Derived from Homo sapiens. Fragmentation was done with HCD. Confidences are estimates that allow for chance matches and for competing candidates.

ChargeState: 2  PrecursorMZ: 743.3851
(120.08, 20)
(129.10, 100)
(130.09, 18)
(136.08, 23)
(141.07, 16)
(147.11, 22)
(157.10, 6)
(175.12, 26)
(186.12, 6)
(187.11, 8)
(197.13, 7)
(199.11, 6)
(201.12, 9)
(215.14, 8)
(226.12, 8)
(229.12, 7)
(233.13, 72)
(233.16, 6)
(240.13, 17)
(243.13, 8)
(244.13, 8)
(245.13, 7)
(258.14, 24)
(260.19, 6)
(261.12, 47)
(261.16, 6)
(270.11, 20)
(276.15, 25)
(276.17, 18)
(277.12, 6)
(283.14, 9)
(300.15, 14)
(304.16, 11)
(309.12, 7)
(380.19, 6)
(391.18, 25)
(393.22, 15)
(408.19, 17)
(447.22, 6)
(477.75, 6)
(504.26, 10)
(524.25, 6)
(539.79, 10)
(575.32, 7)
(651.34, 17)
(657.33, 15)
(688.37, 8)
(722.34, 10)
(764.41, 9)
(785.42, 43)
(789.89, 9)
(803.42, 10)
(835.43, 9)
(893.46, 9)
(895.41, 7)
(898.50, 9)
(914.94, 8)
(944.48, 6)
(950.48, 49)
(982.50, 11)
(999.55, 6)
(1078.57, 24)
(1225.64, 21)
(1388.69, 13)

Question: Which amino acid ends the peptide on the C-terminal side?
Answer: K (lysine).

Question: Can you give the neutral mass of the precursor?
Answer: In daltons, 1484.756, from (m/z − 1.00728) × 2.

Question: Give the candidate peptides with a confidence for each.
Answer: PYFKGEIFLDEK [almost certain, 99%]

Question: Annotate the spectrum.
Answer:
- Imm-F, 120.08
- y1-H2O, 129.10
- y1-NH3, 130.09
- Imm-Y, 136.08
- y1, 147.11
- int KG, 186.12
- int LD-CO, 201.12
- int EI-CO, 215.14
- int LD, 229.12
- a2, 233.13
- int IF-CO, 233.16
- int EI, 243.13
- y2-H2O, 258.14
- b2, 261.12
- int IF, 261.16
- y2, 276.15
- int FK, 276.17
- int GEI, 300.15
- a3, 380.19
- y3, 391.18
- b3, 408.19
- int GEIF, 447.22
- y4, 504.26
- y9^2+, 539.79
- y5, 651.34
- b6, 722.34
- y6, 764.41
- b7, 835.43
- y7, 893.46
- y8, 950.48
- b8, 982.50
- y9, 1078.57
- y10, 1225.64
- y11, 1388.69

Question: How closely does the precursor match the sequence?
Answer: Since the calculated m/z is 743.3848, the error works out to +0.3 ppm.

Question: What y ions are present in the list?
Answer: y1, y2, y3, y4, y5, y6, y7, y8, y9, y10 and y11.